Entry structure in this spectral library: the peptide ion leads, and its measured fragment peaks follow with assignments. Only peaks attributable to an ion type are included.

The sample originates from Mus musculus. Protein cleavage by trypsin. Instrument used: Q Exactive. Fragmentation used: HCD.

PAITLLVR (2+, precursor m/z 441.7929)
141.102 80 [a2+]
158.092 14 [y1-NH3+]
169.097 100 [b2+]
175.119 65 [y1+]
257.160 8 [y2-NH3+]
282.180 10 [b3+]
328.222 8 [internal ITL]
387.271 13 [y3+]
500.353 16 [y4+]
601.403 54 [y5+]
714.486 54 [y6+]
785.524 53 [y7+]
Confidence: 0.99